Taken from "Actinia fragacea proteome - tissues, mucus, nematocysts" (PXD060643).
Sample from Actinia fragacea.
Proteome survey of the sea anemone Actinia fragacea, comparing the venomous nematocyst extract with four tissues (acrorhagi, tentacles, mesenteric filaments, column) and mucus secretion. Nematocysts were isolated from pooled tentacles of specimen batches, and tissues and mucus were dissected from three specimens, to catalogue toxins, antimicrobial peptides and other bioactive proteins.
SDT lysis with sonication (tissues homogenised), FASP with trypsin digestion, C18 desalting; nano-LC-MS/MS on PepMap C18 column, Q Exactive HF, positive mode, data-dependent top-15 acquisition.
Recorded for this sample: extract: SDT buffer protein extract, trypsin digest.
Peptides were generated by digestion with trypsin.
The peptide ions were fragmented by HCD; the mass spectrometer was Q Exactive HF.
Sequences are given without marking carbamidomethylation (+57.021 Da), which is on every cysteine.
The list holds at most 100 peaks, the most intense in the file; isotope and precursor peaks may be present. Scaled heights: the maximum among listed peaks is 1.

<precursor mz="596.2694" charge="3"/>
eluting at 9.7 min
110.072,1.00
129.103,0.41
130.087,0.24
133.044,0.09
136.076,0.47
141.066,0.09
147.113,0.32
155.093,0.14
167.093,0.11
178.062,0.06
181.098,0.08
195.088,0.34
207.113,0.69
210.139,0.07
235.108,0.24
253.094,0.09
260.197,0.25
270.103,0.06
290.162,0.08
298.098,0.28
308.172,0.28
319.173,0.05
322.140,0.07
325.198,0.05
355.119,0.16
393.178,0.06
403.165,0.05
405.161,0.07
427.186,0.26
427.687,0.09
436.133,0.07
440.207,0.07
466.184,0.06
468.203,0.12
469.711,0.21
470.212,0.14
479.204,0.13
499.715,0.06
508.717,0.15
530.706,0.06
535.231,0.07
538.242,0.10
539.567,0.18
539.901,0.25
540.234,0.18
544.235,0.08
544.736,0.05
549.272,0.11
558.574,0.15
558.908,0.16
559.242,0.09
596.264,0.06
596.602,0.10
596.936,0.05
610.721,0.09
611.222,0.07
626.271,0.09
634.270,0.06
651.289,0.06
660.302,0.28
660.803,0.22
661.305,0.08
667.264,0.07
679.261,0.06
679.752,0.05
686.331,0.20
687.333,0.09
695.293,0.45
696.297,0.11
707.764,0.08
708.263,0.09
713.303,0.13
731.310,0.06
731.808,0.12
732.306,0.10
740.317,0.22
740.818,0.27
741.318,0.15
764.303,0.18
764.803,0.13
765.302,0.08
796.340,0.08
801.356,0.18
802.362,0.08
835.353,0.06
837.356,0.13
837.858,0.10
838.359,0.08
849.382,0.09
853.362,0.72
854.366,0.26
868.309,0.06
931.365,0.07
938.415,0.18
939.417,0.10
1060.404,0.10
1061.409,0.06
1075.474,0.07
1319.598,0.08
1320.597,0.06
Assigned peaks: 147.113 [y(1)], 260.197 [y(2)], 549.272 [y(4)], 686.331 [y(5)], 801.356 [y(6)], 938.415 [y(7)], 469.711 [y(7) 2+], 1075.474 [y(8)], 538.242 [y(8) 2+], 1319.598 [y(10)], 660.302 [y(10) 2+], 740.317 [y(11) 2+], 539.567 [y(12) 3+], 837.356 [y(13) 2+], 558.574 [y(13) 3+], 308.172 [b(3)], 468.203 [b(4)], 849.382 [b(7)], 764.303 [b(12) 2+], 129.103 [y(1)-H2O], 130.087 [y(1)-NH3], 651.289 [y(10)-H2O 2+], 731.310 [y(11)-H2O 2+], 731.808 [y(11)-NH3 2+], 290.162 [b(3)-H2O], 440.207 [a(4)], 355.119 [int(GHC)], 403.165 [int(CEL)], 405.161 [int(CPF)], 634.270 [int(PFHHD)], 110.072 [imm(H)], 133.044 [imm(C(cam))], 470.212 [y(7) 2+ isotope], 539.901 [y(12) 3+ isotope], 540.234 [y(12) 3+ 2nd isotope], 558.908 [y(13) 3+ isotope], 559.242 [y(13) 3+ 2nd isotope], 660.803 [y(10) 2+ isotope], 661.305 [y(10) 2+ 2nd isotope], 687.333 [y(5) isotope], 732.306 [y(11)-NH3 2+ isotope], 740.818 [y(11) 2+ isotope], 741.318 [y(11) 2+ 2nd isotope], 764.803 [b(12) 2+ isotope], 765.302 [b(12) 2+ 2nd isotope], 802.362 [y(6) isotope], 837.858 [y(13) 2+ isotope], 838.359 [y(13) 2+ 2nd isotope], 939.417 [y(7) isotope], 1320.597 [y(10) isotope]
Peptide: IGHCPFHHDHCELK
Confidence: high
Mods: only the fixed ones
Elemental formula: C77H111N25O21S2
Error: +2.0 ppm
Matched intensity: 54%
Backbone bonds with an ion: 11 of 13
Order not shown by the fragments: P5-F6, C11-E12